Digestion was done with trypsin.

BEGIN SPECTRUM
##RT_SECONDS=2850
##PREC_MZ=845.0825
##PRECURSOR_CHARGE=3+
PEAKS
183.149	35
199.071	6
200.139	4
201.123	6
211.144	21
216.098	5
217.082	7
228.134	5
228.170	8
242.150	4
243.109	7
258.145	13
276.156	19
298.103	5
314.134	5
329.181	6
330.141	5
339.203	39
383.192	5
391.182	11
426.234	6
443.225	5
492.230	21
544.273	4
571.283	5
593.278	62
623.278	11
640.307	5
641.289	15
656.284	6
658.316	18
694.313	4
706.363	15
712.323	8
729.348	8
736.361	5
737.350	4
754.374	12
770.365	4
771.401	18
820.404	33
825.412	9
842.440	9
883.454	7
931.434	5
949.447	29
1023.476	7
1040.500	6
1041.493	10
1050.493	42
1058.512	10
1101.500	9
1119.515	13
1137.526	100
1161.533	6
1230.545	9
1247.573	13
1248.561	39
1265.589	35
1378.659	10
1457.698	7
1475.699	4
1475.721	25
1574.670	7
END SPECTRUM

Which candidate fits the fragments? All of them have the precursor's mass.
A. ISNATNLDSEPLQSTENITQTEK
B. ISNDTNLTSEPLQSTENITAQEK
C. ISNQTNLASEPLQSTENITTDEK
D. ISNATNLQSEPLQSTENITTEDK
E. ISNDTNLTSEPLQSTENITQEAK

The answer is C. Match counts for b and y ions: 2 for A, 2 for B, 19 for C, 14 for D and 1 for E.

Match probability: 99%
Fragment annotation: PL-CO internal at 183.149 | SE-H2O internal at 199.071 | NL-CO internal at 200.139 | b2+ at 201.123 | PL internal at 211.144 | TN internal at 216.098 | SE internal at 217.082 | NL internal at 228.134 | LQ internal at 242.150 | NQ internal at 243.109 | y2-H2O+ at 258.145 | y2+ at 276.156 | SEP internal at 314.134 | TNL internal at 329.181 | SNQ internal at 330.141 | PLQ internal at 339.203 | y3+ at 391.182 | PLQS internal at 426.234 | b4+ at 443.225 | y4+ at 492.230 | b5+ at 544.273 | y5+ at 593.278 | b6-H2O+ at 640.307 | b6-NH3+ at 641.289 | b6+ at 658.316 | y6+ at 706.363 | b7-NH3+ at 754.374 | b7+ at 771.401 | y7+ at 820.404 | b8-NH3+ at 825.412 | b8+ at 842.440 | y8-H2O+ at 931.434 | y8+ at 949.447 | b10-H2O+ at 1040.500 | b10-NH3+ at 1041.493 | y9+ at 1050.493 | b10+ at 1058.512 | y10-H2O+ at 1119.515 | y10+ at 1137.526 | y11-H2O+ at 1247.573 | y11-NH3+ at 1248.561 | y11+ at 1265.589 | y12+ at 1378.659 | y13+ at 1475.721